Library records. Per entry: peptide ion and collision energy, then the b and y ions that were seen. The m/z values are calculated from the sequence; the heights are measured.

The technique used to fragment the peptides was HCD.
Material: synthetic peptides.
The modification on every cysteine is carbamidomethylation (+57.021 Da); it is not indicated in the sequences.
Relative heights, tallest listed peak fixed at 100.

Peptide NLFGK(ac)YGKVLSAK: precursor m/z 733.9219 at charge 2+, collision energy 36
147.113   37 = y1+ | 218.150   24 = y2+ | 228.134   100 = b2+ | 305.182   41 = y3+ |
375.203   92 = b3+ | 418.266   30 = y4+ | 432.224   10 = b4+ | 517.334   21 = y5+ |
518.313   11 = y9++ | 546.824   25 = y10++ | 602.330   9 = b5+ | 620.358   41 = y11++ |
625.351   4 = b11++ | 645.429   9 = y6+ | 676.900   3 = y12++ | 702.451   51 = y7+ |
865.514   80 = y8+ | 1035.620   14 = y9+ | 1049.578   4 = b9+ | 1092.641   70 = y10+ |
1162.662   4 = b10+ | 1239.710   49 = y11+

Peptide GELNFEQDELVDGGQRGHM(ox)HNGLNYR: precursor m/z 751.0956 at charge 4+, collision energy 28
175.119   19 = y1+ | 187.071   44 = b2+ | 300.155   14 = b3+ | 414.198   4 = b4+ |
437.220   4 = y7++ | 510.738   5 = y8++ | 519.248   4 = y13+++ | 538.255   21 = y14+++ |
561.267   10 = b5+ | 576.597   8 = y15+++ | 609.620   13 = y16+++ | 622.331   9 = y5+ |
647.315   13 = y17+++ | 690.329   13 = y18+++ | 728.672   16 = y19+++ | 736.374   9 = y6+ |
771.358   24 = y20+++ | 778.368   7 = y13++ | 806.879   53 = y14++ | 814.372   30 = y21+++ |
863.395   32 = y22+++ | 864.393   100 = y15++ | 873.433   11 = y7+ | 901.409   18 = y23+++ |
913.927   44 = y16++ | 970.469   21 = y17++ | 1034.990   7 = y18++ | 1092.504   15 = y19++ |
1156.533   11 = y20++ | 1157.527   9 = y9+ | 1221.054   7 = y21++

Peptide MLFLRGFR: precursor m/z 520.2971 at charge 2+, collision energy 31
175.119   100 = y1+ | 245.132   95 = b2+ | 324.701   7 = y5++ | 379.209   47 = y3+ |
392.200   37 = b3+ | 398.235   23 = y6++ | 454.777   28 = y7++ | 661.385   21 = b5+ |
795.462   30 = y6+ | 865.475   56 = b7+